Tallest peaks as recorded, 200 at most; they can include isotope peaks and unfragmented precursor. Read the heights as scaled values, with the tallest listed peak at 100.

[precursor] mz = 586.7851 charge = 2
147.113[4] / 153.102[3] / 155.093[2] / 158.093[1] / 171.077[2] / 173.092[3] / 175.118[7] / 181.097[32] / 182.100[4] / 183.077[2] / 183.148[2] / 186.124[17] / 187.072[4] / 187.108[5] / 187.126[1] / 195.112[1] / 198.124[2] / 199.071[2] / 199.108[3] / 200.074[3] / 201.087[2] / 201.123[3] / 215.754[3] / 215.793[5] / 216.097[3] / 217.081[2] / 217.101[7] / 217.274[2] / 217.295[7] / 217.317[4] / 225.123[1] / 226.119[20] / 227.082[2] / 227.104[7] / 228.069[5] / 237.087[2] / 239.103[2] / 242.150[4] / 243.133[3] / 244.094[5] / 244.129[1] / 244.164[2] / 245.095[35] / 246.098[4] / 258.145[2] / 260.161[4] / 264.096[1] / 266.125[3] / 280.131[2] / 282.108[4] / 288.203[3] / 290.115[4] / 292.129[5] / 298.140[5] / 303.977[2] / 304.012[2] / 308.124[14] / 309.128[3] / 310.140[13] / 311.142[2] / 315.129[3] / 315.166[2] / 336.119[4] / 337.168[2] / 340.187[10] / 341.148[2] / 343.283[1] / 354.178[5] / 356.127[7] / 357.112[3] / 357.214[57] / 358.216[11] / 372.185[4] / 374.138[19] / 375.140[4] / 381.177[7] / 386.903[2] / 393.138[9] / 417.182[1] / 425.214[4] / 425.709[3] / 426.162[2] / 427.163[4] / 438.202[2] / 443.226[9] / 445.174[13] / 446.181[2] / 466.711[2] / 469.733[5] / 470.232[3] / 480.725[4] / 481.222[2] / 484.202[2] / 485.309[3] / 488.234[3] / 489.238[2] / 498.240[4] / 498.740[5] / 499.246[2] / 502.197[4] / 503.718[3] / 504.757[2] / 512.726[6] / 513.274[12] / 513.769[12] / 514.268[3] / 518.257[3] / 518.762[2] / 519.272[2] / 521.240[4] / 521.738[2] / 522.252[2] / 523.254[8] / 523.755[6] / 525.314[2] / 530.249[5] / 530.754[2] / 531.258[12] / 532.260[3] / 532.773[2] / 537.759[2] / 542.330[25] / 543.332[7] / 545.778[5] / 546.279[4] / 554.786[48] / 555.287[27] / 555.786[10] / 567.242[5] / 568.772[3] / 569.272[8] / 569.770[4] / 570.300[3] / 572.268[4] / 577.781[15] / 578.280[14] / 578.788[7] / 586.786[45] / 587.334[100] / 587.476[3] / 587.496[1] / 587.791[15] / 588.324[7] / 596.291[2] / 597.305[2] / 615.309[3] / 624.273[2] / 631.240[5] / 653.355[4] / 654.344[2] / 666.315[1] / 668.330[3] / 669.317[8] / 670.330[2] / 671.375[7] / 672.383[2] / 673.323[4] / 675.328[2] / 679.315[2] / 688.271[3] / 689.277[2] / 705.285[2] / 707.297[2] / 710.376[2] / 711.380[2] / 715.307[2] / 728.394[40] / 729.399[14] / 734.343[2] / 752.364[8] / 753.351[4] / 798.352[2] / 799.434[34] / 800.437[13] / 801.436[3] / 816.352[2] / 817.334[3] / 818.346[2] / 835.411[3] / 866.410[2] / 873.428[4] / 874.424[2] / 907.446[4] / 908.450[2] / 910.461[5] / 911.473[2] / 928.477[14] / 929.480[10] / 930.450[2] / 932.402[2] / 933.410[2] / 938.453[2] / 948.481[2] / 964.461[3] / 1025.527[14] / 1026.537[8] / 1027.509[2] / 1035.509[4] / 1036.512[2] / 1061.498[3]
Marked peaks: internal EA-CO = 173.092 | b2-CH4SO = 181.097 | b2-CH4SO isotope = 182.100 | internal EA-H2O = 183.077 | internal GK = 186.124 | internal GE = 187.072 | internal GK isotope = 187.126 | internal PQ-CO = 198.124 | internal PE-CO = 199.108 | internal EA = 201.087 | a2 = 217.101 | internal PQ = 226.119 | internal PE = 227.104 | y2-H2O = 242.150 | y2-NH3 = 243.133 | internal GEG = 244.094 | b2 = 245.095 | b2 isotope = 246.098 | y2 = 260.161 | internal PEA-H2O = 280.131 | internal PEA = 298.140 | b3-CH4SO = 310.140 | b3-CH4SO isotope = 311.142 | internal AGEG = 315.129 | internal EGK = 315.166 | y3-NH3 = 340.187 | b3-H2O = 356.127 | y3 = 357.214 | y3 isotope = 358.216 | internal GEGK = 372.185 | b3 = 374.138 | b3 isotope = 375.140 | b4-CH4SO = 381.177 | a4 = 417.182 | b4-H2O = 427.163 | b5-CH4SO = 438.202 | b4 = 445.174 | b4 isotope = 446.181 | internal PEAGE = 484.202 | y4 = 485.309 | b5 = 502.197 | y10-NH3²⁺ = 504.757 | b10-NH3²⁺ = 512.726 | b10²⁺ = 521.240 | b10²⁺ isotope = 521.738 | y5 = 542.330 | y5 isotope = 543.332 | parent-CH4SO²⁺ = 554.786 | parent-CH4SO²⁺ isotope = 555.287 | parent-CH4SO²⁺ 2nd isotope = 555.786 | b6-CH4SO = 567.242 | parent-H2O²⁺ = 577.781 | parent-H2O²⁺ isotope = 578.280 | parent²⁺ = 586.786 | b6 = 631.240 | y6-NH3 = 654.344 | y6 = 671.375 | y6 isotope = 672.383 | y7 = 728.394 | y7 isotope = 729.399 | b8-CH4SO = 752.364 | b8-H2O = 798.352 | y8 = 799.434 | y8 isotope = 800.437 | y8 2nd isotope = 801.436 | b8 = 816.352 | y9-H2O = 910.461 | y9 = 928.477 | y9 isotope = 929.480 | y10 = 1025.527 | y10 isotope = 1026.537
Interpretation: M(ox)PEAGEGKPQI
Est. probability: 99%
PTMs: oxidation on M1; Formula: C49H81N13O18S; Mass error: +1.1 ppm; Backbone bonds with an ion: 10 of 10; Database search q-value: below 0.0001; Source protein: GAGE domain-containing protein (LOC100848555, A0A3Q1MN52); Position in protein: 100-110

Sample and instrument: The biological material was derived from Bos taurus. Holstein bull calves were fed a high or moderate plane of nutrition for the first 12 weeks of life. Testes parenchyma proteomes were compared to see how early life nutrition affects testicular development. Conditions of this sample: material: testes parenchyma. Protein digestion was performed with trypsin. Mass spectrometer: Q Exactive. Fragmentation method: HCD.